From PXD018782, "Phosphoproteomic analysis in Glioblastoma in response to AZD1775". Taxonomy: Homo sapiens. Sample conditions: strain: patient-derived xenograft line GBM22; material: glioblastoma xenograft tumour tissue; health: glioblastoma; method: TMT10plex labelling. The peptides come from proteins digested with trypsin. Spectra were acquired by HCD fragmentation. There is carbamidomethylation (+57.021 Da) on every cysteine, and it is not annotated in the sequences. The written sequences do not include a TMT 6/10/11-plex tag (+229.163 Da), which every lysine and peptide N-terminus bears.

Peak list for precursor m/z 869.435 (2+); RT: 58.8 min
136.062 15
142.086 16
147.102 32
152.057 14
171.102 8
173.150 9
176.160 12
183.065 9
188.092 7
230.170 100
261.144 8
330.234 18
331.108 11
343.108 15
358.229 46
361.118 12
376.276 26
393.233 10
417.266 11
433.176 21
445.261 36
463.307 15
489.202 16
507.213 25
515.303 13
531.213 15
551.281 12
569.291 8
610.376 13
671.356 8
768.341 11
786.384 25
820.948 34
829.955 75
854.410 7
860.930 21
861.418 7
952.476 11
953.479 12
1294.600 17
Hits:
* QSPEDVY(ph)FSK	99%
Mods: phosphorylation on Y7
Molecular formula: C70[13C]8H119N14[15N]2O26P
Calculated mass: 1736.8428 Da
Share of listed intensity explained: 41%
Protein match: Ephrin type-A receptor 2 (EPHA2, P29317)
Species: Homo sapiens
Observed mass: 1736.855 Da
Order not shown by the fragments: P3-E4, V6-Y7
Labelled peaks: whole tag at 230.170, a1+ at 330.234, b1+ at 358.229, y1+ at 376.276, a2+ at 417.266, b2+ at 445.261, y2+ at 463.307, y3+ at 610.376, b4+ at 671.356, b5+ at 786.384, y5+ at 952.476, y5+ iso1 at 953.479